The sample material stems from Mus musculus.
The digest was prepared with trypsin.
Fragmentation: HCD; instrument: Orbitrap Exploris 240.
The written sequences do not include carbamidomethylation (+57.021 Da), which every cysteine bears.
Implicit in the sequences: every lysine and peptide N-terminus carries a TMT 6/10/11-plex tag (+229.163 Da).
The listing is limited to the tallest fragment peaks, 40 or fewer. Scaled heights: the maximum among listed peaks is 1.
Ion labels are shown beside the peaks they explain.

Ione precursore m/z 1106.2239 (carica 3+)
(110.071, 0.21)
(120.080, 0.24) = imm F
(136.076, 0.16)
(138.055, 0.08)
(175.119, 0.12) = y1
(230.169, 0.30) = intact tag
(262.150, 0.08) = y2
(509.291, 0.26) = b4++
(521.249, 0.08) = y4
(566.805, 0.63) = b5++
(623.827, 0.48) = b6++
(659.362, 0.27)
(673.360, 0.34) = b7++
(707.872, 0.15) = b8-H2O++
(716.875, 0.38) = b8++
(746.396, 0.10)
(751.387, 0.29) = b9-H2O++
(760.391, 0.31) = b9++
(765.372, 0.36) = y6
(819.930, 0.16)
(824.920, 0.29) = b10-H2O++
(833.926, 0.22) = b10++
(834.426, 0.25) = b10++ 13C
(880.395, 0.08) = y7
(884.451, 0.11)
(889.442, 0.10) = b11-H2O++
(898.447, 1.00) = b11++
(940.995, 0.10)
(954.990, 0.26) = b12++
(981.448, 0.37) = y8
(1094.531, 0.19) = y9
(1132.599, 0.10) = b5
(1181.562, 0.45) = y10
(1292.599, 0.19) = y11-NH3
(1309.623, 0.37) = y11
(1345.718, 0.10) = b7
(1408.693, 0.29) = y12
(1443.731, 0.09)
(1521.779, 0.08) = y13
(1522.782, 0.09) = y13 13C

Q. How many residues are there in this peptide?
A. Residue count: 24.

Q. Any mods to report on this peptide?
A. Negative.

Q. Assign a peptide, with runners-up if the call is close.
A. EKWDDNVSSFEIVQSITDMLCVSR [99%]